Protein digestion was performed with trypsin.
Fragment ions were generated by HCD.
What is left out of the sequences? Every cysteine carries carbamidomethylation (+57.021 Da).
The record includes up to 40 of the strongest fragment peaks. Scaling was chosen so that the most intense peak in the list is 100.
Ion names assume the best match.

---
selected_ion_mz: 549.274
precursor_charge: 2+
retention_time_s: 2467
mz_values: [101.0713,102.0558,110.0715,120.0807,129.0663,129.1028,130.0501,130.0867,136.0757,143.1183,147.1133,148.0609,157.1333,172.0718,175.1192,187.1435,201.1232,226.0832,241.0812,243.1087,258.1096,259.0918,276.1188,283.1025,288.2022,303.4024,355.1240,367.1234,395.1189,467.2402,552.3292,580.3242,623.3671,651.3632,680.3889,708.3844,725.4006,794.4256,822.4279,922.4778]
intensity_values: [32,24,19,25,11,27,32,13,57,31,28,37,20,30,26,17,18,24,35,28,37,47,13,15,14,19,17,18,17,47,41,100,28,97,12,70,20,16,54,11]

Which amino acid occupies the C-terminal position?
Glutamate, written E.

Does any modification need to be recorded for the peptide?
Nope.

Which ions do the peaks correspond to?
{"y1": 148.0609, "y2": 276.1188, "b3": 467.2402, "b4": 580.3242, "b5": 651.3632, "b6": 708.3844, "b7": 822.4279, "y1-H2O": 130.0501, "y2-H2O": 258.1096, "y2-NH3": 259.0918, "a4": 552.3292, "a5": 623.3671, "a6": 680.3889, "int(AG)": 129.0663, "int(GN)": 172.0718, "int(NQ)": 243.1087, "immonium Q": 101.0713, "immonium E": 102.0558, "immonium F": 120.0807, "immonium Y": 136.0757}

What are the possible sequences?
RFYLAGNQE
Probability: 99%

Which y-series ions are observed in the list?
y1 and y2.

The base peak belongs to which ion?
The ion b4 accounts for m/z 580.3242: the first 4 residues (RFYL), charge 1+.